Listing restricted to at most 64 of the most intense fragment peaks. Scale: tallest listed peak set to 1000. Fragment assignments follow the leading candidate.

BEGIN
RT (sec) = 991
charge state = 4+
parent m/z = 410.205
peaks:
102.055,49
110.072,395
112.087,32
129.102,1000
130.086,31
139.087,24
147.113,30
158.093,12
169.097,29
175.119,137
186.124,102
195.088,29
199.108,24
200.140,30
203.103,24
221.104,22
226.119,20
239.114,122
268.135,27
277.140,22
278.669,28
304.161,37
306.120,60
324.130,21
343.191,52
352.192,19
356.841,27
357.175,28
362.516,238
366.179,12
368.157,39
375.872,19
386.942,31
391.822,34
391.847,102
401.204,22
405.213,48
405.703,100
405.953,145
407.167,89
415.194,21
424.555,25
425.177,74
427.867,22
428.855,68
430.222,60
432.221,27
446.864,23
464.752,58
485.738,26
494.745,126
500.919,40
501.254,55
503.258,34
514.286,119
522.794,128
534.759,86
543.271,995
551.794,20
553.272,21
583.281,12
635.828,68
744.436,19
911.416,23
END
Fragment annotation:
immonium E: 102.055
immonium H: 110.072
immonium R-NH3: 112.087
y(1)-NH3: 158.093
y(1): 175.119
internal-GK: 186.124
b(2)-H2O: 221.104
b(2): 239.114
b(5)-H2O(2+): 268.135
b(5)(2+): 277.140
y(2): 304.161
y(9)(3+): 362.516
b(3): 368.157
y(10)(3+): 405.213
parent-H2O(4+): 405.703
parent-NH3(4+): 405.953
b(4)-H2O: 407.167
y(3)-NH3: 415.194
b(4): 425.177
y(7)(2+): 430.222
y(3): 432.221
y(8)-H2O(2+): 485.738
y(8)(2+): 494.745
y(13)(3+): 500.919
y(13)(3+) iso1: 501.254
y(4): 503.258
y(9)-NH3(2+): 534.759
y(9)(2+): 543.271
b(5): 553.272
internal-PERAE: 583.281
y(11)(2+): 635.828
Peptide matches:
  HTEGKPERAEAQER (prob. 0.99)
PTMs: none
Chemical formula: C66H108N24O25
Bonds covered: 11 of 13
Protein match: PIN2/TERF1-interacting telomerase inhibitor 1 (PINX1, Q96BK5)
Protein positions: 235-248
Organism: Homo sapiens
Residues whose order the peaks leave open: R8-E10

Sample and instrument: Organism(s): Homo sapiens. Sample details: strain: K562; material: nuclear fraction; extract: total protein; method: nanoLC-MS/MS Q Exactive Plus, data-dependent. Proteins were cut into peptides with trypsin. Fragmentation by HCD.